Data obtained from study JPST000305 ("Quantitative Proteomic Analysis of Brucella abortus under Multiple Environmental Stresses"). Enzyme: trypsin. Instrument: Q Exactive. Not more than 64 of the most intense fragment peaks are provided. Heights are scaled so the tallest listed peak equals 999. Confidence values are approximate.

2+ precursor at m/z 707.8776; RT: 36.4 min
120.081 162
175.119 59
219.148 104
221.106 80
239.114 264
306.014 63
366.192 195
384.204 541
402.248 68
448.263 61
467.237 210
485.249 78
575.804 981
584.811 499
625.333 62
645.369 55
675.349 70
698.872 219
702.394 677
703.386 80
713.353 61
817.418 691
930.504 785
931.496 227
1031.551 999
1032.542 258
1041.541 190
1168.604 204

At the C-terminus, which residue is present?
Arginine, symbol R.

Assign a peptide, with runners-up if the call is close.
FVHTLN(deam)GSGVAVGR
Conf.: very strong, 99%
Next best: none close

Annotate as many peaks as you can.
imm F: 120.081
y1: 175.119
a2: 219.148
int HT: 239.114
b3-H2O: 366.192
b3: 384.204
y4: 402.248
b4-H2O: 467.237
b4: 485.249
y12-H2O(2+): 575.804
y12(2+): 584.811
y13-H2O(2+): 625.333
y7: 645.369
precursor-H2O(2+): 698.872
y8: 702.394
b6: 713.353
y9: 817.418
y10: 930.504
y11: 1031.551
y12: 1168.604